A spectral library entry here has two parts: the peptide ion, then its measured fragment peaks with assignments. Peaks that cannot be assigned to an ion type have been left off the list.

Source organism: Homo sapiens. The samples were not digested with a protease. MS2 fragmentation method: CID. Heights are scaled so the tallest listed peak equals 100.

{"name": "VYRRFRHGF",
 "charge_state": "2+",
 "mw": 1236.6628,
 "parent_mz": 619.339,
 "msms": [[235.144,11,"a_2"],[360.167,95,"y_3"],[419.242,45,"b_3"],[431.245,11,"b_6-NH3++"],[439.759,29,"b_6++"],[479.759,11,"y_7-NH3++"],[488.273,11,"y_7++"],[499.777,22,"b_7-NH3++"],[508.289,22,"b_7++"],[516.263,28,"y_4"],[527.794,16,"b_8-H2O++"],[528.286,52,"b_8-NH3++"],[536.799,100,"b_8++"],[569.805,10,"y_8++"],[663.336,73,"y_5"],[722.410,25,"b_5"],[802.417,24,"y_6-NH3"],[861.485,48,"b_6-NH3"],[878.511,44,"b_6"]]}
Confidence: 0.99

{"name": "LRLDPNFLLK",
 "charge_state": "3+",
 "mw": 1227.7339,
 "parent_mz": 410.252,
 "msms": [[120.081,20,"imm F"],[249.656,37,"b_4++"],[260.197,39,"y_2"],[270.191,21,"b_2"],[355.204,58,"b_6++"],[357.714,38,"y_6-NH3++"],[366.226,100,"y_6++"],[373.281,42,"y_3"],[428.738,40,"b_7++"],[476.765,29,"b_8-NH3++"],[485.280,30,"b_8++"],[498.304,82,"b_4"],[520.349,67,"y_4"],[541.821,22,"b_9++"],[714.419,15,"y_6-NH3"]]}
Confidence: 0.99

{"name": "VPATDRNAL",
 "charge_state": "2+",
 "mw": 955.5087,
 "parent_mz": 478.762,
 "msms": [[169.134,2,"a_2"],[173.092,3,"internal-AT"],[197.128,4,"b_2"],[268.165,2,"b_3"],[371.695,2,"y_7-H2O++"],[404.702,2,"b_8-NH3++"],[413.211,8,"b_8++"],[420.223,28,"y_8-H2O++"],[429.227,100,"y_8++"],[470.253,1,"precursor-NH3++"],[473.284,3,"y_4"],[588.310,5,"y_5"],[689.358,14,"y_6"],[742.384,2,"y_7-H2O"],[743.374,1,"y_7-NH3"],[760.395,24,"y_7"],[825.421,2,"b_8"],[857.447,7,"y_8"]]}
Confidence: 0.99

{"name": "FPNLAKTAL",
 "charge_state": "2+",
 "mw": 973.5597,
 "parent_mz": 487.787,
 "msms": [[185.128,30,"y_2-H2O"],[217.134,17,"a_2"],[405.743,20,"y_8-NH3++"],[414.252,100,"y_8++"],[422.239,20,"b_8++"],[432.285,20,"y_4"],[472.255,20,"b_4"],[503.318,58,"y_5"],[543.295,18,"b_5"],[671.389,27,"b_6"],[730.445,52,"y_7"],[843.472,22,"b_8"]]}
Confidence: 0.99